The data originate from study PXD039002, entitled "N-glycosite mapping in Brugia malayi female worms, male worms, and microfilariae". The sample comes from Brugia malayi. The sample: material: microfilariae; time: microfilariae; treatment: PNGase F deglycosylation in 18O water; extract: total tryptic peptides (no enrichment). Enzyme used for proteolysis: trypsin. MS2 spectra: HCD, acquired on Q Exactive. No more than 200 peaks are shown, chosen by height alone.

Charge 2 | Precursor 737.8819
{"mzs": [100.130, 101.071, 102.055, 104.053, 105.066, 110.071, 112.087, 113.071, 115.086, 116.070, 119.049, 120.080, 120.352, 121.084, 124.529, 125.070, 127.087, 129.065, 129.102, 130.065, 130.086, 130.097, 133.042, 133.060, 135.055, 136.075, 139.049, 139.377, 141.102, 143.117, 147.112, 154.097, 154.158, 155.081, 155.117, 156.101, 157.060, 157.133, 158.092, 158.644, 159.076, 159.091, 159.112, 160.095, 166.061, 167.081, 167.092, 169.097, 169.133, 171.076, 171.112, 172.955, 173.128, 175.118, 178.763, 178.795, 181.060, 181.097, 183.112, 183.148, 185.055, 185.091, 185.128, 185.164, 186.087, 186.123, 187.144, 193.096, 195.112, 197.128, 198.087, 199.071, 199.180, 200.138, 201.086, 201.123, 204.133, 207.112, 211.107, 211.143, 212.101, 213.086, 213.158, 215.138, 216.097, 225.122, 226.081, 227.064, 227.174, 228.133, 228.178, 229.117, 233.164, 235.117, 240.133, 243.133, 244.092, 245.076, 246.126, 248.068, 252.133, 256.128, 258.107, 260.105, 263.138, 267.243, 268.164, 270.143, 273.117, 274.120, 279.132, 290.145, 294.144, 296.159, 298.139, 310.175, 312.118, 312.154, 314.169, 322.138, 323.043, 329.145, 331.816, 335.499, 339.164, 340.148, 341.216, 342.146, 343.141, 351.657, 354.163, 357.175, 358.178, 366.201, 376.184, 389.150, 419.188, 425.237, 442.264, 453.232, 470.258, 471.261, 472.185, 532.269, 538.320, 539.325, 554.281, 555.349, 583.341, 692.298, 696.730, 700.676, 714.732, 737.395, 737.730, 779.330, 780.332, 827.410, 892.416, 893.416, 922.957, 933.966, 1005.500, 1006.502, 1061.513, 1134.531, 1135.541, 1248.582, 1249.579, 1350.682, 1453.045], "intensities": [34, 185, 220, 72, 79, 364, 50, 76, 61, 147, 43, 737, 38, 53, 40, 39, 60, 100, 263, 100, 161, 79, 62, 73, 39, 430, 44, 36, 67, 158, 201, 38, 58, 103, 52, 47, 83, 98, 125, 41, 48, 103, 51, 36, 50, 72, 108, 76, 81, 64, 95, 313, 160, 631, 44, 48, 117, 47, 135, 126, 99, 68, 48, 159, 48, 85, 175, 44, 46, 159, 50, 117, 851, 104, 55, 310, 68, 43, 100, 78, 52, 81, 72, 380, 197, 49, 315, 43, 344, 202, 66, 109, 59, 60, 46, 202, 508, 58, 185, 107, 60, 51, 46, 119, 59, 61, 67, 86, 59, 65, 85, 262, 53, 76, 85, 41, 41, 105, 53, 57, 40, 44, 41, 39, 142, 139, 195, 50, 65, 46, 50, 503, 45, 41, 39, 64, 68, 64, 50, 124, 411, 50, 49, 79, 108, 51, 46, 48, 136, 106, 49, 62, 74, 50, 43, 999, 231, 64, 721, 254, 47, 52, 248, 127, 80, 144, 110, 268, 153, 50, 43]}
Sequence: LINELISC(cam)LEDR, high
PTMs: carbamidomethylation on C8 | Chemical formula: C62H107N17O22S | Share of listed intensity explained: 37% | Bonds covered: 10 of 11 | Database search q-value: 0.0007 | Protein match: BMA-SNAP-1, isoform f (Bma-snap-1, A0A1P6BWA9) | Precursor neutral mass: 1473.749 Da | Residues the ladder does not order: none
Fragment annotation:
ion	m/z
immonium E	102.055
immonium R-NH3	112.087
immonium C(cam)	133.042
y1-NH3	158.092
y1	175.118
a2	199.180
b2	227.174
b2 13C	228.178
y2-NH3	273.117
y2	290.145
int. INE-H2O	339.164
b3	341.216
int. INE	357.175
int. INE 13C	358.178
y3	419.188
a4	442.264
b4-NH3	453.232
b4	470.258
b4 13C	471.261
y4	532.269
a5	555.349
b5	583.341
y5	692.298
y6	779.330
y6 13C	780.332
y7	892.416
y7 13C	893.416
y8	1005.500
y8 13C	1006.502
y9	1134.531
y9 13C	1135.541
y10	1248.582
y10 13C	1249.579